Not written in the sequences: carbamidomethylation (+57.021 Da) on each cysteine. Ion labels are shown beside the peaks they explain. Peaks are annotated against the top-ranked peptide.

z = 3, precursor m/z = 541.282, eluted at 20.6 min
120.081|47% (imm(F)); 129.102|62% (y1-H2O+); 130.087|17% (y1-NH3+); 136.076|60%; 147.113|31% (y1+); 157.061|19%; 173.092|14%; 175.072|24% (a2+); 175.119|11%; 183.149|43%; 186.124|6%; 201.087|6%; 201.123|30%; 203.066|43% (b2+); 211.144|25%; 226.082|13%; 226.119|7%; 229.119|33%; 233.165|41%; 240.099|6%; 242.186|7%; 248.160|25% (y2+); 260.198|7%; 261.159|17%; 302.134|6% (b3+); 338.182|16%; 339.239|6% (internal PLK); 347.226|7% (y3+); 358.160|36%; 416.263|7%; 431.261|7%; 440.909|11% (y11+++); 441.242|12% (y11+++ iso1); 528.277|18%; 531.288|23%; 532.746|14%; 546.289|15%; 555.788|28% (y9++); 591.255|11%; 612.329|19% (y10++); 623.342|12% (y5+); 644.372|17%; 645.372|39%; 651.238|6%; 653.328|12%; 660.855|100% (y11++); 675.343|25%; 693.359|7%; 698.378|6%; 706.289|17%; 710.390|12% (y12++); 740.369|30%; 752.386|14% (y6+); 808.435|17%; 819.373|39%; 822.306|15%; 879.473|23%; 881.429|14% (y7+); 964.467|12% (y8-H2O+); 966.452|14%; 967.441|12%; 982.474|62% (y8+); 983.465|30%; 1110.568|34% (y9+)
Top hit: SDVPLKTEEFEVTK
How sure: 99%
Matched intensity: 43%
Cleavages seen: 11 of 13
Protein: Myeloid-derived growth factor (MYDGF, Q969H8)

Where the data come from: Sample from Homo sapiens. The sample: run type: fraction series; strain: Hep3B; material: cells; health: hepatocellular carcinoma; method: Q Exactive, data-dependent LC-MS/MS; fraction: fraction 21. Ion dissociation was performed by HCD.